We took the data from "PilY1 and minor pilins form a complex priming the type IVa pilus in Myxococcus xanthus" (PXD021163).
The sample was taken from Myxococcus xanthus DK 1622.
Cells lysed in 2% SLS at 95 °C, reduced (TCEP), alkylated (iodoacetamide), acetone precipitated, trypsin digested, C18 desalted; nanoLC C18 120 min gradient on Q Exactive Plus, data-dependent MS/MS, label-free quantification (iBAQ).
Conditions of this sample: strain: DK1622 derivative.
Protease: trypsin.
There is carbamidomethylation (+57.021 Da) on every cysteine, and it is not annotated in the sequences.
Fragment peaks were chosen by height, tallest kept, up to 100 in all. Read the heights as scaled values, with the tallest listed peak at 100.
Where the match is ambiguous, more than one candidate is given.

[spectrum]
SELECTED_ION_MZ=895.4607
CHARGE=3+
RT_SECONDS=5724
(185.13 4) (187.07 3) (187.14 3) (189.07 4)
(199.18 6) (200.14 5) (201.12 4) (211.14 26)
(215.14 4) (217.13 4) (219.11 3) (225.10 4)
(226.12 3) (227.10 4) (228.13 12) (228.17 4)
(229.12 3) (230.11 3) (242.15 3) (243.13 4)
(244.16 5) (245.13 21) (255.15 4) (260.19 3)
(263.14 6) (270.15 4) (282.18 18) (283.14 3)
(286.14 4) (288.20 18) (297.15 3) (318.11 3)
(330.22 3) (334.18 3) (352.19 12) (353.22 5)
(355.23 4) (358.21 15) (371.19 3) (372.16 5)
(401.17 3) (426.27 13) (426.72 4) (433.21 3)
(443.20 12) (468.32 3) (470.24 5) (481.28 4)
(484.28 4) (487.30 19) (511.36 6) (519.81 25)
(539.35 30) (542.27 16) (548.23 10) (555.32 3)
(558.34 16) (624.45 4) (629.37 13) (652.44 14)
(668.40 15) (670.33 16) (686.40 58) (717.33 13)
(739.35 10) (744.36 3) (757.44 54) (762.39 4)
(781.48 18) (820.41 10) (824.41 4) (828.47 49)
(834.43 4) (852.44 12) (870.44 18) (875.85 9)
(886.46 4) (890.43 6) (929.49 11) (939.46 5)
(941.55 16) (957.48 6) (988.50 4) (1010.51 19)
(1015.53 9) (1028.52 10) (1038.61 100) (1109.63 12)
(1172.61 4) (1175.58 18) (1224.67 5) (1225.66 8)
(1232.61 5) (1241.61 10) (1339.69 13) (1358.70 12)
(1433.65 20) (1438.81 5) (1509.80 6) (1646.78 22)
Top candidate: SHFAVQSLSAFGLDDAPLAAGAAGAALR (99%)
PTMs: none
Chemical formula: C119H186N34O37
Calculated mass: 2683.3718 Da
Explained intensity: 65%
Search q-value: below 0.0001
From protein: DNA mismatch repair protein MutS (mutS, Q1D5J6)
Observed mass: 2683.360 Da
Stretches of unproven order: S1-H2, S7-L8, G24-A26, L27-R28
Identified fragments:
| m/z | ion |
|---|---|
| 185.13 | internal LA |
| 187.07 | internal DA |
| 200.14 | internal VQ-CO |
| 201.12 | internal SL |
| 211.14 | internal PL |
| 219.11 | internal FA |
| 225.10 | b(2)+ |
| 228.13 | internal VQ |
| 229.12 | internal LD |
| 282.18 | internal APL |
| 286.14 | internal GLD |
| 288.20 | y(2)+ |
| 353.22 | internal APLA |
| 372.16 | b(3)+ |
| 401.17 | internal GLDD |
| 426.72 | b(8)-H2O++ |
| 433.21 | internal FGLD |
| 443.20 | b(4)+ |
| 470.24 | b(9)-H2O++ |
| 481.28 | internal PLAAGA |
| 487.30 | y(5)+ |
| 519.81 | y(12)++ |
| 542.27 | b(5)+ |
| 555.32 | y(13)++ |
| 558.34 | y(6)+ |
| 629.37 | y(7)+ |
| 670.33 | b(6)+ |
| 686.40 | y(8)+ |
| 739.35 | b(7)-H2O+ |
| 757.44 | y(9)+ |
| 828.47 | y(10)+ |
| 852.44 | b(8)-H2O+ |
| 870.44 | b(8)+ |
| 929.49 | a(9)+ |
| 939.46 | b(9)-H2O+ |
| 941.55 | y(11)+ |
| 957.48 | b(9)+ |
| 1010.51 | b(10)-H2O+ |
| 1028.52 | b(10)+ |
| 1038.61 | y(12)+ |
| 1109.63 | y(13)+ |
| 1175.58 | b(11)+ |
| 1224.67 | y(14)+ |
| 1232.61 | b(12)+ |
| 1339.69 | y(15)+ |
| 1509.80 | y(17)+ |
| 1646.78 | b(16)+ |